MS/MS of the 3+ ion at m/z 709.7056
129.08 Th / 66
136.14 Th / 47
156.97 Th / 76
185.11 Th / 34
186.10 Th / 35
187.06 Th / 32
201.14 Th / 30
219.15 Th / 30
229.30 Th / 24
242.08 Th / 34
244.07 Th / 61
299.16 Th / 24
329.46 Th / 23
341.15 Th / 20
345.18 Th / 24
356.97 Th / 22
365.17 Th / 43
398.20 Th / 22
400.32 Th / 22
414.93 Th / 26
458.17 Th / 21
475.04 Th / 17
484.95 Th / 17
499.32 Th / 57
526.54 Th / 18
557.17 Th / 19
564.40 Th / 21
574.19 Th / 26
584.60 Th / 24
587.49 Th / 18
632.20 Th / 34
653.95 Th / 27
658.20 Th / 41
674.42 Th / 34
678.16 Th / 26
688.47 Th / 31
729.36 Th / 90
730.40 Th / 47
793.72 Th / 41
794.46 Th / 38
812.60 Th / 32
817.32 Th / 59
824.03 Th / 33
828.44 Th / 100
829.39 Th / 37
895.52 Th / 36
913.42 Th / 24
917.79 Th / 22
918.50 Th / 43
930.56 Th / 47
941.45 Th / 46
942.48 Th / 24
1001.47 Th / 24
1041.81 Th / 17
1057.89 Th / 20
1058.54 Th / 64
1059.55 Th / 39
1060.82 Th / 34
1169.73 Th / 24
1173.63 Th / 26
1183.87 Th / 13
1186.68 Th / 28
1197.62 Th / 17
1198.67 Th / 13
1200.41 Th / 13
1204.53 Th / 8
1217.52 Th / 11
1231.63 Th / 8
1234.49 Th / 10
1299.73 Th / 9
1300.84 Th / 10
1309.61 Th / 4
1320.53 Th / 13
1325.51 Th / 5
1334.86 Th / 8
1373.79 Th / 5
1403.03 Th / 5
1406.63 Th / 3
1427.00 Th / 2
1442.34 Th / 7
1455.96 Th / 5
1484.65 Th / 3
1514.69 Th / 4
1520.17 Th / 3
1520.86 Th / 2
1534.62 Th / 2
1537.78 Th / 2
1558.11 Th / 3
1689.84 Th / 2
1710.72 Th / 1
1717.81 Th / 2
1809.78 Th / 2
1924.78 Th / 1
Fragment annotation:
244.07  y2 +PK
345.18  y3 +T
632.20  y6 +SEA
817.32  y8 +NA
930.56  y9 +L
1001.47  y10 +A
1058.54  y11 +G
1186.68  y12 +Q
1299.73  y13 +I
658.20  b6
729.36  b7 +A
365.17  b7²⁺
828.44  b8 +V
414.93  b8²⁺
941.45  b9 +I
1197.62  b12 +QGA
129.08  y1-H2O
398.20  y4-H2O
1406.63  b14-H2O
913.42  y9-NH3 or a9
730.40  b7 iso1
829.39  b8 iso1
1059.55  y11 iso1
1198.67  b12 iso1
Call: KNSEAQAVIQGALNASEATPK
Confidence: 99%
Modifications: none | Formula: C89H151N27O33 | Calculated mass: 2126.0968 Da | Organism: Mus musculus | Order not fixed by the main ion series: K1-Q6, N14-A15, S16-A18, P20-K21

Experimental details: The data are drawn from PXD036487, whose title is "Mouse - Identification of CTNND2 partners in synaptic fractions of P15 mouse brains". Taxon: Mus musculus. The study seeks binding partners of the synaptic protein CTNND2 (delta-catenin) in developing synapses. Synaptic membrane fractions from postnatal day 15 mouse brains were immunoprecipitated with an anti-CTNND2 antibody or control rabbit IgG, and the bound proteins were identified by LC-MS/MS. The sample: strain: Swiss; material: brain synaptic membrane fraction; time: postnatal day 15. Protease: trypsin. Fragment spectra were generated by HCD and measured on Orbitrap Fusion. The fragment scans are low resolution (about ±0.5 m/z).